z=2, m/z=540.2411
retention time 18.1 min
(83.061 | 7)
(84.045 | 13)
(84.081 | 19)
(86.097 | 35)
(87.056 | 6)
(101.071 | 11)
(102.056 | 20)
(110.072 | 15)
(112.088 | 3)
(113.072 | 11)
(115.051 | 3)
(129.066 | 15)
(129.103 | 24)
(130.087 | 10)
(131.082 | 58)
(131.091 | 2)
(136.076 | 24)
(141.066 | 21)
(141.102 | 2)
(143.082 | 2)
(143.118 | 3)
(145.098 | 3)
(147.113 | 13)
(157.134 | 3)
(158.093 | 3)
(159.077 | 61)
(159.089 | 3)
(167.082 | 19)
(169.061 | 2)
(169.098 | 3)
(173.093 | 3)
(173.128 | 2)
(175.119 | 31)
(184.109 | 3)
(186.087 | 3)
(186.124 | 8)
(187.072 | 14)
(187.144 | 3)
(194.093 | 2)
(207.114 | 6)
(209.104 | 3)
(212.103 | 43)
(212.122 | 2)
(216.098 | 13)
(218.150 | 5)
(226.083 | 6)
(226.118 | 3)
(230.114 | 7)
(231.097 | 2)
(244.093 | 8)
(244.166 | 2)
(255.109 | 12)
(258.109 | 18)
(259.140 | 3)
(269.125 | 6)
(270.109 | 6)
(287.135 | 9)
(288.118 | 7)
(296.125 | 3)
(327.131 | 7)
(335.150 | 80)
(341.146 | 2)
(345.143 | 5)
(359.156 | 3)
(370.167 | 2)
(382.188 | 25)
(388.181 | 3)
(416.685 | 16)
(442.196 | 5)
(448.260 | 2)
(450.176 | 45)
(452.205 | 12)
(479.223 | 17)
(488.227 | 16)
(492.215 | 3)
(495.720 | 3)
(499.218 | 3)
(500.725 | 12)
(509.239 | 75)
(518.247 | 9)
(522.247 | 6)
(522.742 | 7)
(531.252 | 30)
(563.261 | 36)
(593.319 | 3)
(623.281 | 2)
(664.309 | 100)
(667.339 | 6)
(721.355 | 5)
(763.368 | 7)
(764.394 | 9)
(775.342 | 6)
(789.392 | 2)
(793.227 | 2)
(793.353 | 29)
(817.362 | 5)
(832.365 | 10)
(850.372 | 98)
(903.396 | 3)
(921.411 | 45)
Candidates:
* ASAGETIDC[+57.0215]R - 99%
PTMs: carbamidomethylation on C9
Formula: C41H70N14O18S
Monoisotopic mass: 1078.4713 Da
Cleavages seen: 8 of 9
Fragment annotation:
* 175.119 = y1
* 335.150 = y2
* 450.176 = y3
* 563.261 = y4
* 664.309 = y5
* 793.353 = y6
* 850.372 = y7
* 921.411 = y8
* 159.077 = b2
* 230.114 = b3
* 287.135 = b4
* 158.093 = y1-NH3
* 775.342 = y6-H2O
* 832.365 = y7-H2O
* 416.685 = y7-H2O++
* 903.396 = y8-H2O
* 452.205 = y8-H2O++
* 495.720 = y9-H2O++
* 141.066 = b2-H2O
* 212.103 = b3-H2O
* 269.125 = b4-H2O
* 499.218 = b6-H2O
* 131.082 = a2
* 259.140 = a4
* 101.071 = int AG-CO
* 129.066 = int AG
* 169.061 = int GE-H2O
* 187.072 = int GE
* 216.098 = int SAG
* 231.097 = int ET
* 258.109 = int AGE
* 270.109 = int GET-H2O
* 288.118 = int GET
* 345.143 = int SAGE
* 359.156 = int AGET
* 84.045 = immonium E-H2O
* 86.097 = immonium L/I
* 102.056 = immonium E
* 112.088 = immonium R-NH3

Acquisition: The biological source of the sample is Methylocystis hydrogenophila. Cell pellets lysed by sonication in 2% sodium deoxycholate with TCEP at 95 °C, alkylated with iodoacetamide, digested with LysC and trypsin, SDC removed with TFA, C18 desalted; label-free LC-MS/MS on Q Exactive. Sample conditions: strain: SC2; material: cells. Proteins were subjected to digestion with trypsin. Tandem mass spectra were obtained on Q Exactive.